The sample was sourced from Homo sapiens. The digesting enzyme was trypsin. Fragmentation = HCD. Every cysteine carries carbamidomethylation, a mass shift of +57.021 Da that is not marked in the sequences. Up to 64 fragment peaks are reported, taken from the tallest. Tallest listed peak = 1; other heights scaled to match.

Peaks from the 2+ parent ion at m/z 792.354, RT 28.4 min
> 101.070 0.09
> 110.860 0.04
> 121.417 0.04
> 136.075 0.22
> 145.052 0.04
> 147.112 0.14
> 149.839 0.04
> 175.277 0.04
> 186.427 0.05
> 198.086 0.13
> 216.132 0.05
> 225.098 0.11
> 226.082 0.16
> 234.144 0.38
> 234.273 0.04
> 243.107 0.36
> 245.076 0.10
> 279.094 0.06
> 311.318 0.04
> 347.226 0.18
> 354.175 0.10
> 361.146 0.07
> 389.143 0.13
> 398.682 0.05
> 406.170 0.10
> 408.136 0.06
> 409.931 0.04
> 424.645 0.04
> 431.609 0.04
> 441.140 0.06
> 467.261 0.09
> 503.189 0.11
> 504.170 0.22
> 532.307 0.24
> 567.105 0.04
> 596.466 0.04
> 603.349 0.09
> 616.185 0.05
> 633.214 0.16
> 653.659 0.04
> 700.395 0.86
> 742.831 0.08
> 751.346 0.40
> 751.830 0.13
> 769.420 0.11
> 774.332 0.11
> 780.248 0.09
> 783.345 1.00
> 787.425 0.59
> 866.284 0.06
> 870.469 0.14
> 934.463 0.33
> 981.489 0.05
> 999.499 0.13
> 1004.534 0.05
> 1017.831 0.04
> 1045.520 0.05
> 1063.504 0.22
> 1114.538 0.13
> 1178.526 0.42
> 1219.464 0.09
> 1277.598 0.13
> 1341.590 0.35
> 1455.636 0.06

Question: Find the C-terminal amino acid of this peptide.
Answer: That is lysine (K).

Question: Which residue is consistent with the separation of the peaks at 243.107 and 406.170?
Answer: Gap 163.063: tyrosine (Y), residue mass 163.063.

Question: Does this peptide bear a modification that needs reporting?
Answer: Yes, it is modified: oxidation on M6.

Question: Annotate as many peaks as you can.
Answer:
  147.112 y1 +K
  234.144 y2 +S
  347.226 y3 +I
  532.307 y5 +GQ
  603.349 y6 +A
  700.395 y7 +P
  787.425 y8 +S
  934.463 y9 +M[Oxidation]
  1063.504 y10 +E
  1178.526 y11 +D
  1341.590 y12 +Y
  1455.636 y13 +N
  243.107 b2 +QN
  406.170 b3 +Y
  216.132 y2-H2O
  769.420 y8-H2O
  870.469 y9-CH4SO
  999.499 y10-CH4SO
  1114.538 y11-CH4SO
  1277.598 y12-CH4SO
  225.098 b2-H2O
  226.082 b2-NH3
  389.143 b3-NH3
  503.189 b4-H2O
  504.170 b4-NH3
  633.214 b5-NH3
  780.248 b6-NH3
  1219.464 b11-H2O
  101.070 a1
  783.345 parent-H2O++
  245.076 internal DE
  279.094 internal YD
  354.175 internal PAGQ
  408.136 internal YDE
  467.261 internal PAGQI
  136.075 immonium Y

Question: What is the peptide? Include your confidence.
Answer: QNYDEM[Oxidation]SPAGQISK
Probability: 99%

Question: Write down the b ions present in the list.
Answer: b2 and b3.